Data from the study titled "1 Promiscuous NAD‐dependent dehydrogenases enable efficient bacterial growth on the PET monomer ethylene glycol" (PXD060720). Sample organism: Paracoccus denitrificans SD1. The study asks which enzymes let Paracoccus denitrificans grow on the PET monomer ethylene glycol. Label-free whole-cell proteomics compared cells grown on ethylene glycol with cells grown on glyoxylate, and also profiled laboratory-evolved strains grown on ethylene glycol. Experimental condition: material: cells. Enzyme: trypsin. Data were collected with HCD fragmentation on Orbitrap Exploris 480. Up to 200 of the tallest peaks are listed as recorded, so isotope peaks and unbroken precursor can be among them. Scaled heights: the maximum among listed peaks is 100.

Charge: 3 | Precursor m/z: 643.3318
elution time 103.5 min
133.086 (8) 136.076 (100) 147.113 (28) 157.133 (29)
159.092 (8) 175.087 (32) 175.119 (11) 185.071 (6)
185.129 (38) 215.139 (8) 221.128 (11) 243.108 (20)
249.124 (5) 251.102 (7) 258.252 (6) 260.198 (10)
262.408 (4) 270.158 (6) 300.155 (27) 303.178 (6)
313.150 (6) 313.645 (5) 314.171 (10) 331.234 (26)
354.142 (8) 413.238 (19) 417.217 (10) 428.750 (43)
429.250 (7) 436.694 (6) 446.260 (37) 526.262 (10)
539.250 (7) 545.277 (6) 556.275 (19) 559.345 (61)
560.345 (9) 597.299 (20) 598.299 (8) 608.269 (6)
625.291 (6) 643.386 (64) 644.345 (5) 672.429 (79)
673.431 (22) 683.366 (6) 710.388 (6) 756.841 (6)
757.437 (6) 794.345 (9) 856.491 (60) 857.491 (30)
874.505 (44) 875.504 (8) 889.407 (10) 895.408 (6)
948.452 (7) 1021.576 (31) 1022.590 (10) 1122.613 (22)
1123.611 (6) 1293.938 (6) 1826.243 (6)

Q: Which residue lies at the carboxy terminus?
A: That is lysine (K).

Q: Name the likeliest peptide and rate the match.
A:
  LAENQSYTFW[Oxidation]LLDAIK (prob. 90%)

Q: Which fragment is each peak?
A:
- Y immonium, 136.076
- y6, 672.429
- y5, 559.345
- y7-H2O, 856.491
- y7, 874.505
- y7-H2O^2, 428.750
- b2, 185.129
- y4, 446.260
- y8, 1021.576
- y7-H2O iso1, 857.491
- a2, 157.133
- y1, 147.113
- internal LDA, 300.155
- y3, 331.234
- y6 iso1, 673.431
- y9, 1122.613
- internal NQ, 243.108
- b5, 556.275
- internal LLDA, 413.238
- internal TF-CO, 221.128
- b8-H2O, 889.407
- b3, 314.171
- y2, 260.198
- y5 iso1, 560.345
- y7 iso1, 875.504
- W immonium, 159.092
- internal W[Oxidation]LL, 429.250
- internal SY, 251.102
- b5-NH3, 539.250
- y9 iso1, 1123.611
- b6-H2O, 625.291
- internal TF, 249.124

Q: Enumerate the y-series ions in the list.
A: y1, y2, y3, y4, y5, y6, y7, y8 and y9.

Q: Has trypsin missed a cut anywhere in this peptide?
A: The peptide contains none.

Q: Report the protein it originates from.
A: Extracellular solute-binding protein, family 5 (Pden_1328, A1B1N9), residues 29 to 44 (other genes whose proteins hold it: 1).